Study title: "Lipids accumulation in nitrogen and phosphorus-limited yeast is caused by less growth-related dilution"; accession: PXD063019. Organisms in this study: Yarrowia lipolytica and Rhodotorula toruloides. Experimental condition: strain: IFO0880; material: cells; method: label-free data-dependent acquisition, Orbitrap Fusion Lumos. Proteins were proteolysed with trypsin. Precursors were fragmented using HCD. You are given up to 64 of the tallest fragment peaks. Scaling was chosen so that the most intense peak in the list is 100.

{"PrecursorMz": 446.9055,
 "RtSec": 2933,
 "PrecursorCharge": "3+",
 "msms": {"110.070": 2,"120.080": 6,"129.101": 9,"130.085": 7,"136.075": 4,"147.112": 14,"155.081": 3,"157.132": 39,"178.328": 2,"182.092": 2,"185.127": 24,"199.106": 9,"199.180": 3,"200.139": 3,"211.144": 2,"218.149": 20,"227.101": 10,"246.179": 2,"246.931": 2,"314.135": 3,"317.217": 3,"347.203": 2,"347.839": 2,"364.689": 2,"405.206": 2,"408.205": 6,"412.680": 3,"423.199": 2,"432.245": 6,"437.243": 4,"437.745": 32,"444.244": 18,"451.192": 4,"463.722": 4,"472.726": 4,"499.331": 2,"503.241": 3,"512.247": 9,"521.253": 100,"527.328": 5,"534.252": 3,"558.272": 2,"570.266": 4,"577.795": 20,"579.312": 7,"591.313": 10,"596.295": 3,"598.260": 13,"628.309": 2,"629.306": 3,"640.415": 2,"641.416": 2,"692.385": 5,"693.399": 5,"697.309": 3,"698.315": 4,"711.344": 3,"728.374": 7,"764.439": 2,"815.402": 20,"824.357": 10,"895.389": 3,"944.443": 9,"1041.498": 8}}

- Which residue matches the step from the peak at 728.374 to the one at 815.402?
  Measured gap 87.028 versus residue mass 87.032: a match to serine (S).

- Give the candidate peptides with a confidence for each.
  ALIPESHFPEAK (99%)

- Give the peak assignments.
  521.25 [y9^2]; 157.13 [a2]; 185.13 [b2]; 218.15 [y2]; 577.80 [y10^2]; 815.40 [y7]; 444.24 [y4]; 147.11 [y1]; 598.26 [int PESHF]; 227.10 [int PE]; 591.31 [y5]; 944.44 [y8]; 199.11 [int PE-28]; 512.25 [y9-18^2]; 129.10 [y1-18]; 1041.50 [y9]; 130.09 [y1-17]; 728.37 [y6]; 120.08 [immonium F]; 408.21 [y7^2]; 451.19 [int PESH]; 472.73 [y8^2]; 463.72 [y8-18^2]; 711.34 [y6-17]; 314.14 [int PES]; 200.14 [y2-18]; 347.84 [y9^3]; 364.69 [y6^2]; 211.14 [int IP]; 110.07 [immonium H]